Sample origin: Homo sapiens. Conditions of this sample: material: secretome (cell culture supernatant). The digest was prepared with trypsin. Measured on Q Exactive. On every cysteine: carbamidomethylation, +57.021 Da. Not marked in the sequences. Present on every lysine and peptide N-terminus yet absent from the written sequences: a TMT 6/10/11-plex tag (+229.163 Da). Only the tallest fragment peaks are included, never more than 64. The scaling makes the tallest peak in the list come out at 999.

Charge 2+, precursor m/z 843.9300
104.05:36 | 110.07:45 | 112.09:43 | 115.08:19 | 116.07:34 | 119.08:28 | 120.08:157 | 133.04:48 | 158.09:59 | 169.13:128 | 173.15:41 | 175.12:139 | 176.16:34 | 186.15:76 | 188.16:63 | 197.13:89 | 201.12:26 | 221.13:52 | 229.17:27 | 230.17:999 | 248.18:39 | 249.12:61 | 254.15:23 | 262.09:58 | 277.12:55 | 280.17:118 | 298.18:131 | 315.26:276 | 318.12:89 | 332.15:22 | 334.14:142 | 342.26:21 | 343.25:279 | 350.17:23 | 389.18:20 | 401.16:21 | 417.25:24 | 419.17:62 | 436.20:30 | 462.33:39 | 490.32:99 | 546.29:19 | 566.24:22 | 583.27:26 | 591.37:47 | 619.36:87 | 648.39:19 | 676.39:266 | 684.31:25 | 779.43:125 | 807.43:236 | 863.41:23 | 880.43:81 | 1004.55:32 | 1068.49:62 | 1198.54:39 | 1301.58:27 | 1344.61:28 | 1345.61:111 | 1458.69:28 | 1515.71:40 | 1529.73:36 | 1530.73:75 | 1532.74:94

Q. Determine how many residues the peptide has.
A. 12 residues.

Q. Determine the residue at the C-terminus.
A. R, that is, arginine.

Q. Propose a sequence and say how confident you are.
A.
* IFEGMPVTFTCR | confident, 99%

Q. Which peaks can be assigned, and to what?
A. 230.17 [tag ion] | 343.25 [b1] | 315.26 [a1] | 676.39 [b4] | 807.43 [b5] | 120.08 [F immonium] | 334.14 [internal FEG] | 175.12 [y1] | 298.18 [internal PVT] | 169.13 [internal PV-CO] | 779.43 [a5] | 280.17 [internal PVT-H2O] | 490.32 [b2] | 197.13 [internal PV] | 318.12 [y2-NH3] | 619.36 [b3] | 880.43 [y7] | 419.17 [y3-NH3] | 1068.49 [y9] | 249.12 [internal TF] | 158.09 [y1-NH3] | 262.09 [internal TC] | 277.12 [internal FE] | 221.13 [internal TF-CO] | 133.04 [C(cam) immonium] | 591.37 [a3] | 112.09 [R-NH3 immonium] | 462.33 [a2] | 104.05 [M immonium] | 436.20 [y3] | 1344.61 [y11] | 201.12 [internal VT] | 583.27 [y4] | 684.31 [y5] | 863.41 [y7-NH3] | 350.17 [internal TFT] | 566.24 [y4-NH3] | 546.29 [internal PVTFT] | 648.39 [a4]